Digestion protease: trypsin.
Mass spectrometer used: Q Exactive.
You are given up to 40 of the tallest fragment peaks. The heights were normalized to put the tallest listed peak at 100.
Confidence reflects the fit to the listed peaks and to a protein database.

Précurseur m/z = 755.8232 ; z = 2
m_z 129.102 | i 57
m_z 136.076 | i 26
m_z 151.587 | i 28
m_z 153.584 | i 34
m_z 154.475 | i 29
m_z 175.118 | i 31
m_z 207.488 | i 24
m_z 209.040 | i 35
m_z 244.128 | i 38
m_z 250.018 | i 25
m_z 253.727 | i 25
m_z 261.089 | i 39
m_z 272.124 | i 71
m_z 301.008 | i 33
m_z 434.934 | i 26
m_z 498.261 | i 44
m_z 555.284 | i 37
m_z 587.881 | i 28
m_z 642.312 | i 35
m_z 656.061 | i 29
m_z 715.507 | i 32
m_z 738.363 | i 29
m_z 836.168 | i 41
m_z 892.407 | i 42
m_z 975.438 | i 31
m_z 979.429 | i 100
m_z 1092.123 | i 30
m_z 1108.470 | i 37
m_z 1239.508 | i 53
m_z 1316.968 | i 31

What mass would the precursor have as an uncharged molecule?
1509.632 Da, i.e. (m/z − 1.00728) × 2.

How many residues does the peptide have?
14 residues.

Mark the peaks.
mz,ion
136.076,imm Y
175.118,y1
244.128,a3
261.089,ME internal
272.124,b3
498.261,y4
555.284,y5
642.312,y6
892.407,y8
979.429,y9
1108.470,y10
1239.508,y11

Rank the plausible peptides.
DGVMESSYSGPPER
Confidence: high